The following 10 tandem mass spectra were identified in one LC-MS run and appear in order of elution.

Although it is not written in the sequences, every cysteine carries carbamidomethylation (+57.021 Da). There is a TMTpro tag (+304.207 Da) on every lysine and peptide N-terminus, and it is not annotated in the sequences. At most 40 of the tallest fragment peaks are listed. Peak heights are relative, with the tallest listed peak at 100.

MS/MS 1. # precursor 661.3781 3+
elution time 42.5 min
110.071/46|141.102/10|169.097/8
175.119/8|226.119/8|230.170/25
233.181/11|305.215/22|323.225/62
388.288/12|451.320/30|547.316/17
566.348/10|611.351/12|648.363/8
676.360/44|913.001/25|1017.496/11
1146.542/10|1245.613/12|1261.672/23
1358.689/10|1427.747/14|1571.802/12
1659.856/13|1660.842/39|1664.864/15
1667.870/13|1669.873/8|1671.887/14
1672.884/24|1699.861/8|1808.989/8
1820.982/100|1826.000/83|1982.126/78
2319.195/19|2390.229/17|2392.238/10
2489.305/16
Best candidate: KVEGGYECK
Probability correct: 0.90
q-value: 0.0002
Source protein: Zinc fingers and homeoboxes protein 1 (Zhx1, Q8R515)
Fragment ions:
305.22 → tag ion
451.32 → y_1
611.35 → y_2
1017.50 → y_6
1146.54 → y_7
1245.61 → y_8
1982.13 → prec

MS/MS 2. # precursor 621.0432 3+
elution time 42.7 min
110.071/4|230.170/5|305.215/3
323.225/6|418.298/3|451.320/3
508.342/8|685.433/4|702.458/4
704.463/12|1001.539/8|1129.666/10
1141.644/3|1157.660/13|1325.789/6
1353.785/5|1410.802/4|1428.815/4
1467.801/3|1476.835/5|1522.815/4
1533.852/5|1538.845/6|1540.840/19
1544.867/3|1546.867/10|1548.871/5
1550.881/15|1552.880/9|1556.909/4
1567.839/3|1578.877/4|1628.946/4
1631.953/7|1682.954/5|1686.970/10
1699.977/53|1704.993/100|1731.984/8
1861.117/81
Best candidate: IQRPTQEPVGK
Probability correct: 0.90
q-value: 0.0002
Source protein: Inactive tyrosine-protein kinase PEAK1 (Peak1, D4A563)
Fragment ions:
305.22 → tag ion
418.30 → b_1
451.32 → y_1
508.34 → y_2
685.43 → b_3-NH3
702.46 → b_3
704.46 → y_4
1129.67 → a_7
1141.64 → y_8-H2O
1157.66 → b_7
1325.79 → a_9
1353.79 → b_9
1410.80 → b_10
1861.12 → prec

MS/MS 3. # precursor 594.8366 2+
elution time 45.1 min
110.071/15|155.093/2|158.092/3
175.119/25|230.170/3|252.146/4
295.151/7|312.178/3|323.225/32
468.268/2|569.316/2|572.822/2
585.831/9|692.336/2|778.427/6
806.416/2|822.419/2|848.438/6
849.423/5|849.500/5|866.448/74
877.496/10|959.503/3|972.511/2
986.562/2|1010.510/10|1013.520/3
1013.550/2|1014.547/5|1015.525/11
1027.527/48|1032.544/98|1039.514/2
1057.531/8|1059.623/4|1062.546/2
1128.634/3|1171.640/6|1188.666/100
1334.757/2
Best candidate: LDSSAVHR
Probability correct: 0.98
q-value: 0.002
Fragment ions:
110.07 → immonium H
158.09 → y_1-NH3
175.12 → y_1
295.15 → y_2-NH3
312.18 → y_2
569.32 → y_5
585.83 → prec-H2O++
778.43 → b_5
849.50 → a_6
877.50 → b_6
986.56 → a_7
1014.55 → b_7
1188.67 → prec

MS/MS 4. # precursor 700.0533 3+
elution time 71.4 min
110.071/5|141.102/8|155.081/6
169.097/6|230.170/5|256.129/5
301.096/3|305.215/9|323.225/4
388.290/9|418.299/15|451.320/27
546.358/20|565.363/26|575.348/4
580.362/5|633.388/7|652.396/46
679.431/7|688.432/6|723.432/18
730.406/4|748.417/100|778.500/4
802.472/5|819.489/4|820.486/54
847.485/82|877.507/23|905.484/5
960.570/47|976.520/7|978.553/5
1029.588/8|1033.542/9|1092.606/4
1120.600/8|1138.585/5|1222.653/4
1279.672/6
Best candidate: LQSDVLCTGPASNK
Probability correct: 0.99
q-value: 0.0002
Source protein: DENN domain-containing protein 5A (Dennd5a, G3V7Q0)
Fragment ions:
141.10 → int. PA-CO
155.08 → int. GP
169.10 → int. PA
256.13 → int. TGP
305.22 → tag ion
418.30 → b_1
451.32 → y_1
546.36 → b_2
565.36 → y_2
633.39 → b_3
652.40 → y_3
723.43 → y_4
730.41 → b_4-H2O
748.42 → b_4
802.47 → y_5-H2O
819.49 → a_5
820.49 → y_5
847.49 → b_5
877.51 → y_6
960.57 → b_6
978.55 → y_7
1092.61 → a_7
1120.60 → b_7
1138.59 → y_8

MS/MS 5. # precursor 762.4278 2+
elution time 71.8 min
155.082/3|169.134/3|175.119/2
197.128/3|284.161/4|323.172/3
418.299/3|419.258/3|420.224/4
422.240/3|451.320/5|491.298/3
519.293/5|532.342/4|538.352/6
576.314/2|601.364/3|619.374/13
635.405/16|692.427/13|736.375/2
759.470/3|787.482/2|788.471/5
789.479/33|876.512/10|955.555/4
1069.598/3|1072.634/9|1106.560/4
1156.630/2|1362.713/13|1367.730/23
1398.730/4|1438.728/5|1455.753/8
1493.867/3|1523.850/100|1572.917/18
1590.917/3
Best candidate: LLQESGNGFVR
Probability correct: 0.90
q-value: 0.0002
Source protein: 1-phosphatidylinositol 4,5-bisphosphate phosphodiesterase delta-1 (Plcd1, P10688)
Fragment ions:
175.12 → y_1
418.30 → b_1
736.38 → y_7
1106.56 → y_10
1523.85 → prec

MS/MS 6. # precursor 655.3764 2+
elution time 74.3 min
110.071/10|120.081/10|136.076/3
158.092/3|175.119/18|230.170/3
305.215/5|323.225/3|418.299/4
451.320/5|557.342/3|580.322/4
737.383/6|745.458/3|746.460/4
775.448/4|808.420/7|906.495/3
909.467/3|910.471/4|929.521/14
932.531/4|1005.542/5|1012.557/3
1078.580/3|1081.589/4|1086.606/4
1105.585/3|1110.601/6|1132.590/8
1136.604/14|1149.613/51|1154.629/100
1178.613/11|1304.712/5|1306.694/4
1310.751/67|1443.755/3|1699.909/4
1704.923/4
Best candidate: METAATLLR
Probability correct: 0.90
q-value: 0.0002
Fragment ions:
158.09 → y_1-NH3
175.12 → y_1
305.22 → tag ion
737.38 → b_4
745.46 → y_7
808.42 → b_5
909.47 → b_6

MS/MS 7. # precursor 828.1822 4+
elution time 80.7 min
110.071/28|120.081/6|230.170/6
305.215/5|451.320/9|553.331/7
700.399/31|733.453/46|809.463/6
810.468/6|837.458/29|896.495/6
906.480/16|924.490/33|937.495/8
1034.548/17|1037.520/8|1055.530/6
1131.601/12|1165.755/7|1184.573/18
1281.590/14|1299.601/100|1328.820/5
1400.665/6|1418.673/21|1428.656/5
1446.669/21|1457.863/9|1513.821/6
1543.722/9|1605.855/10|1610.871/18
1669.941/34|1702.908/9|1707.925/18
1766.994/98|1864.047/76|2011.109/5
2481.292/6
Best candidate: FTFHSMEDFPPPDEYKPGQK
Probability correct: 0.99
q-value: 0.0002
Source protein: WAS/WASL-interacting protein family member 3 (Wipf3, Q9Z0G8)
Fragment ions:
110.07 → immonium H
120.08 → immonium F
305.22 → tag ion
451.32 → y_1
553.33 → b_2
700.40 → b_3
733.45 → y_4
809.46 → a_4
837.46 → b_4
896.50 → a_5
906.48 → b_5-H2O
924.49 → b_5
937.50 → int. PDEYK
1034.55 → int. PPDEYK
1037.52 → b_6-H2O
1055.53 → b_6
1165.76 → y_5
1184.57 → b_7
1281.59 → b_8-H2O
1299.60 → b_8
1328.82 → y_6
1418.67 → a_9
1428.66 → b_9-H2O
1446.67 → b_9
1457.86 → y_7
1543.72 → b_10
1669.94 → y_9
1766.99 → y_10
1864.05 → y_11
2011.11 → y_12

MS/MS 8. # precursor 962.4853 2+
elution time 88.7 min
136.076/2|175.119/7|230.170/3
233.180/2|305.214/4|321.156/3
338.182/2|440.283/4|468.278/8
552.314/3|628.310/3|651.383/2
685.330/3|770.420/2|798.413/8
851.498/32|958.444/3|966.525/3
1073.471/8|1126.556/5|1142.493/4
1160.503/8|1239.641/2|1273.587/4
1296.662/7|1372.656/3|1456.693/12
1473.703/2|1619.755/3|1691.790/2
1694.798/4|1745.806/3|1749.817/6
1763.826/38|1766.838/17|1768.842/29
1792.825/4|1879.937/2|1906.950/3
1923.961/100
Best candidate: YCGLCDSIVTIYR
Probability correct: 0.99
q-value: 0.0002
Fragment ions:
136.08 → immonium Y
175.12 → y_1
305.21 → tag ion
321.16 → y_2-NH3
338.18 → y_2
440.28 → a_1
468.28 → b_1
552.31 → y_4
628.31 → b_2
651.38 → y_5
685.33 → b_3
770.42 → a_4
798.41 → b_4
851.50 → y_7
958.44 → b_5
966.53 → y_8
1073.47 → b_6
1126.56 → y_9
1142.49 → b_7-H2O
1160.50 → b_7
1239.64 → y_10
1273.59 → b_8
1296.66 → y_11
1372.66 → b_9
1456.69 → y_12
1473.70 → b_10
1923.96 → prec

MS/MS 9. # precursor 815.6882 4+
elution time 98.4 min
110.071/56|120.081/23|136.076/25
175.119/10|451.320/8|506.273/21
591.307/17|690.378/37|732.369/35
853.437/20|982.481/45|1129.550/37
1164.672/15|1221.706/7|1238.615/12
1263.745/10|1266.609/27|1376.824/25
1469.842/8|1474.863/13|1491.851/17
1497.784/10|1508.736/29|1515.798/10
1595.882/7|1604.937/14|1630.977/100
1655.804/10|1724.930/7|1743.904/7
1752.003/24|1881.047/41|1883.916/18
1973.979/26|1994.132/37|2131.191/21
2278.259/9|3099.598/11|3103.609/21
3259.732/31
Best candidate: GDNVYEFHLEFLDLVKPEPAYR
Probability correct: 0.99
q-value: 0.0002
Source protein: Very-long-chain (3R)-3-hydroxyacyl-CoA dehydratase (Hacd3, A6J5D7)
Fragment ions:
110.07 → immonium H
120.08 → immonium F
136.08 → immonium Y
175.12 → y_1
506.27 → y_4
591.31 → b_3
690.38 → b_4
732.37 → y_6
853.44 → b_5
982.48 → b_6
1129.55 → b_7
1164.67 → y_7
1238.62 → a_8
1263.75 → y_8
1266.61 → b_8
1376.82 → y_9
1491.85 → y_10
1508.74 → b_10
1604.94 → y_11
1655.80 → b_11
1752.00 → y_12
1881.05 → y_13
1883.92 → b_13
1994.13 → y_14
2131.19 → y_15
2278.26 → y_16
3259.73 → prec

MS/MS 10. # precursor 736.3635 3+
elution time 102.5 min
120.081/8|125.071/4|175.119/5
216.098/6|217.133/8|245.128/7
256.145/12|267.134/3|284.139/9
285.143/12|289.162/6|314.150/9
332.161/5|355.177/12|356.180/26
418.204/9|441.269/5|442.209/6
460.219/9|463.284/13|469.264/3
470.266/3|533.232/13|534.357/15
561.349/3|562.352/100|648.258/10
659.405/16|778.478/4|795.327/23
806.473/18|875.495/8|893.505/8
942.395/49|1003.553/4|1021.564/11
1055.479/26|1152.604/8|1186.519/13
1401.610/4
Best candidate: TGVPFSQMIFFDDENR
Probability correct: 0.99
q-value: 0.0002
Source protein: Magnesium-dependent phosphatase 1 (Mdp1, D4A4U3)
Fragment ions:
120.08 → immonium F
175.12 → y_1
216.10 → int. SQ
217.13 → int. PF-CO
245.13 → int. PF
289.16 → y_2
314.15 → int. PFS-H2O
332.16 → int. PFS
418.20 → y_3
460.22 → int. PFSQ
463.28 → b_2
533.23 → y_4
534.36 → a_3
562.35 → b_3
648.26 → y_5
659.41 → b_4
778.48 → a_5
795.33 → y_6
806.47 → b_5
875.50 → b_6-H2O
893.51 → b_6
942.40 → y_7
1003.55 → b_7-H2O
1021.56 → b_7
1055.48 → y_8
1152.60 → b_8
1186.52 → y_9
1401.61 → y_11

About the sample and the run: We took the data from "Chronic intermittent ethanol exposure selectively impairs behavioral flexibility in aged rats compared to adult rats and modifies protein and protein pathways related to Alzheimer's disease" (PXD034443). Species: Rattus norvegicus. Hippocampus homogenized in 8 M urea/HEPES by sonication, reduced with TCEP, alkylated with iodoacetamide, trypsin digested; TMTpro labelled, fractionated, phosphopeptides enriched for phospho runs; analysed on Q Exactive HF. Digestion enzyme: trypsin. Analysis was carried out on Q Exactive HF.